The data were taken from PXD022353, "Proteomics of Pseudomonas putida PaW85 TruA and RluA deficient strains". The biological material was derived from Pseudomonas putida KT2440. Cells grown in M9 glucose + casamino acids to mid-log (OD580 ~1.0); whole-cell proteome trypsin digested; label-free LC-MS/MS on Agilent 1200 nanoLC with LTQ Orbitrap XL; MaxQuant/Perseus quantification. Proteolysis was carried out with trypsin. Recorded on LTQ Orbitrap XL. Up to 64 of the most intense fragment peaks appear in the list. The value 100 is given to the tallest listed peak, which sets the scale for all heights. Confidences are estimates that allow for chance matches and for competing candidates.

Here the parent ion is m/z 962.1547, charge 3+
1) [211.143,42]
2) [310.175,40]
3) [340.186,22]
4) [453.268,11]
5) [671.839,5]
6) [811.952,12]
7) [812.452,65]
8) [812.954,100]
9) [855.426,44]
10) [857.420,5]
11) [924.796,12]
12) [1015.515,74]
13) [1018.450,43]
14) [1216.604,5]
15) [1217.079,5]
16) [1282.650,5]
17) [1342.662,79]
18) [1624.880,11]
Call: LPLEMDGVPYVSQLPVKPGEYFDYK - 90%
Mods: none
Chemical formula: C136H202N28O39S
Calculated monoisotopic mass: 2883.4405 Da
Precursor error: +0.6 ppm
Bonds covered: 6 of 24
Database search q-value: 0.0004
Precursor neutral mass: 2883.442 Da
Peak assignments: 211.143: b2; 310.175: y2; 340.186: int PLE; 453.268: b4; 671.839: y11^2; 855.426: b8; 1015.515: y17^2; 1018.450: y8; 1342.662: y11